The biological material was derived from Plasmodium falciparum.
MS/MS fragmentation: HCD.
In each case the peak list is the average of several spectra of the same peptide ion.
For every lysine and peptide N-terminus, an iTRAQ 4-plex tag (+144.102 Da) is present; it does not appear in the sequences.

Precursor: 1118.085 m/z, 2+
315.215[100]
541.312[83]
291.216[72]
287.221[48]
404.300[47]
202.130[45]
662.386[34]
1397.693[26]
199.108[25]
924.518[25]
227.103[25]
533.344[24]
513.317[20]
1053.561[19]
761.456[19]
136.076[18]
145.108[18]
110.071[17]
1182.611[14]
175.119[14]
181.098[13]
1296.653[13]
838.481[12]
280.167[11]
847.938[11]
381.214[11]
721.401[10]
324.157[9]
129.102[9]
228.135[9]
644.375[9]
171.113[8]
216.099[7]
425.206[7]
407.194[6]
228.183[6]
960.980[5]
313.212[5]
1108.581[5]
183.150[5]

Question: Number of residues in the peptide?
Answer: 17 residues long.

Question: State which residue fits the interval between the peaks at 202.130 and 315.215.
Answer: That is a gap of 113.085, so it matches leucine or isoleucine (L/I) (residue mass 113.084).

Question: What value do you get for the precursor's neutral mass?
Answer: Multiplying (m/z − 1.00728) by 2 gives a neutral mass of 2234.155 Da.

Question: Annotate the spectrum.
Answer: {"y_1": 291.216, "y_2": 404.300, "y_3": 533.344, "y_4": 662.386, "y_5": 761.456, "y_6": 924.518, "y_9": 1296.653, "y_10": 1397.693, "y_13++": 847.938, "y_15++": 960.980, "b_1": 202.130, "b_2": 315.215, "b_4": 541.312, "b_7": 838.481, "b_10": 1182.611, "y_4-H2O": 644.375, "b_6-H2O": 721.401, "a_2": 287.221, "a_4": 513.317, "internal PT-CO": 171.113, "internal PT-H2O": 181.098, "internal PT": 199.108, "internal TN": 216.099, "internal PE": 227.103, "internal PEP": 324.157, "internal PEPT": 425.206, "Imm-Y": 136.076, "cleaved tag": 145.108}

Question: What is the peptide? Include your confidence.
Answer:
1. GLPEPTVTNEEYVEELK | 99%

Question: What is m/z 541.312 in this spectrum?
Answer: Peak m/z 541.312 -> b_4: the first 4 residues (GLPE), charge 1+.

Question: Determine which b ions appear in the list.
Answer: b1, b2, b4, b7 and b10.

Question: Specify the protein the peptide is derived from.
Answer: Merozoite surface protein 9 (MSP9, Q8I5D2), residues 410 to 426.

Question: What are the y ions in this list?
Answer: y1, y2, y3, y4, y5, y6, y9, y10, y13 and y15.